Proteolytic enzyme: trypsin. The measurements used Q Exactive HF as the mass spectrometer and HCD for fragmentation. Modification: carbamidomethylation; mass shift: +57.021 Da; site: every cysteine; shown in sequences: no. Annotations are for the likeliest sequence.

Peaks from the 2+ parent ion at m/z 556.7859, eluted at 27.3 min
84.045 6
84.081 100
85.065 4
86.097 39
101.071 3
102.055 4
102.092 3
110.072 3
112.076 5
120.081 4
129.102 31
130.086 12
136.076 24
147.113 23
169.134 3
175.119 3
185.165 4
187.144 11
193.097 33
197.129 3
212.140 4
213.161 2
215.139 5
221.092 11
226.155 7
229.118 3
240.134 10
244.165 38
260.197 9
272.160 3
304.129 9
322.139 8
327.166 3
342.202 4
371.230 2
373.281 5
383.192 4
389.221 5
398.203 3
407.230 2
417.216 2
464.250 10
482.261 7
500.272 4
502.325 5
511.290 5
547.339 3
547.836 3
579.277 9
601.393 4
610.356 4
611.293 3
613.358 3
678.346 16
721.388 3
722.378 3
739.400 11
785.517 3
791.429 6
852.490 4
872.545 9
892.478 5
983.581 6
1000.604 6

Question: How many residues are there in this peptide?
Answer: 10 residues long.

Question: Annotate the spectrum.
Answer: 147.113 = y1 +K, 244.165 = y2 +P, 407.230 = y3 +Y, 464.250 = y4 +G, 579.277 = y5 +D, 678.346 = y6 +V, 791.429 = y7 +L, 892.478 = y8 +T, 221.092 = b2 +GY, 322.139 = b3 +T, 129.102 = y1-H2O, 130.086 = y1-NH3, 226.155 = y2-H2O, 389.221 = y3-H2O, 304.129 = b3-H2O, 417.216 = b4-H2O, 193.097 = a2, 185.165 = int LV-CO, 187.144 = int TL-CO, 197.129 = int TL-H2O, 213.161 = int LV, 215.139 = int TL, 84.081 = K-NH3 immonium, 86.097 = L/I immonium, 136.076 = Y immonium

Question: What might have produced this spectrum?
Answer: GYTLVDGYPK
P(correct): 0.99
Competing matches: none close

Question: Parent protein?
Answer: Hemopexin (HPX, A0A452SJY2, Ursus americanus), residues 336 to 345 (not unique: other genes encoding it, 1).

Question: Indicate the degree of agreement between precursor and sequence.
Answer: Theory gives m/z 556.7848; the error is then +2.0 ppm.